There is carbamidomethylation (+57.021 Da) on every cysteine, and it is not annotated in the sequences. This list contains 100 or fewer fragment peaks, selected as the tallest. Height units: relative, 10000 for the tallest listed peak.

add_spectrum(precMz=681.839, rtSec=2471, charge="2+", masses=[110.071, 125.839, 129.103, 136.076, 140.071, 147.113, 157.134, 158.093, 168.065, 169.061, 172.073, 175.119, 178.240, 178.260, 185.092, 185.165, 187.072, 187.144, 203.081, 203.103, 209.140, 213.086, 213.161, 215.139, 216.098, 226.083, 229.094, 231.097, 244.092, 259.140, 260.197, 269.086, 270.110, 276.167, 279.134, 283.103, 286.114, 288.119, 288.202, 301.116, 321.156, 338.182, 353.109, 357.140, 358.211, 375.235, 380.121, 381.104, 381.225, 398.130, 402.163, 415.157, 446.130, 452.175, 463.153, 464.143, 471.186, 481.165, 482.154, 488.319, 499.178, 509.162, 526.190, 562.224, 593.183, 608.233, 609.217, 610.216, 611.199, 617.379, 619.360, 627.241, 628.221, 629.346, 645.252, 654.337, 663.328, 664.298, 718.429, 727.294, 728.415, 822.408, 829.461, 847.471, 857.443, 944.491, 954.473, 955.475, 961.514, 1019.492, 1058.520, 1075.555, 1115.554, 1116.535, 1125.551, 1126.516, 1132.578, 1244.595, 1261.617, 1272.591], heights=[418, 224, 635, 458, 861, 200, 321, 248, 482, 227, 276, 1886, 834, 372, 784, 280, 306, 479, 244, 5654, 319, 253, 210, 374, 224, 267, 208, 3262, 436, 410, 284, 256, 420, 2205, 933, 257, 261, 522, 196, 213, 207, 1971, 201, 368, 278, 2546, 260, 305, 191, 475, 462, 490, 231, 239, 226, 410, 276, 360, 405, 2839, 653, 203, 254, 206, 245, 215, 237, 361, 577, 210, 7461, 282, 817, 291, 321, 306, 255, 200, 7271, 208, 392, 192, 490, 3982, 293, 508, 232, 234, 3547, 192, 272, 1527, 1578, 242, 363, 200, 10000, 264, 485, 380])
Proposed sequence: TEGNNEVMLVTR - 99%
Modifications: none; Elemental formula: C55H95N17O21S; Theoretical neutral mass: 1361.6609 Da; Share of listed intensity explained: 75%; Bonds covered: 11 of 11; Residues the ladder does not order: none
Assigned peaks:
1132.578  y10+
619.360  y5+
718.429  y6+
203.103  a2+
847.471  y7+
961.514  y8+
231.097  b2+
488.319  y4+
375.235  y3+
276.167  y2+
175.119  y1+
1115.554  y10-NH3+
1075.555  y9+
628.221  b6-NH3+
499.178  b5-NH3+
288.119  b3+
944.491  y8-NH3+
415.157  int EGNN
829.461  y7-H2O+
1261.617  y11+
402.163  b4+
244.092  int NE
270.110  b3-H2O+
259.140  y2-NH3+
645.252  b6+
187.072  int EG
627.241  b6-H2O+
185.165  int LV-CO
358.211  y3-NH3+
172.073  int GN
226.083  int NE-H2O
1244.595  y11-NH3+
286.114  int GNN
283.103  int EGN-H2O
213.086  b2-H2O+
158.093  y1-NH3+
169.061  int EG-H2O
216.098  int NE-CO
301.116  int EGN
213.161  int LV
229.094  int NN
727.294  b7-NH3+

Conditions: Organism: Moorella thermoacetica ATCC 39073. Sample details: strain: ATCC 39073. Digested with trypsin. Instrument: Orbitrap Fusion Lumos (fragmentation by HCD).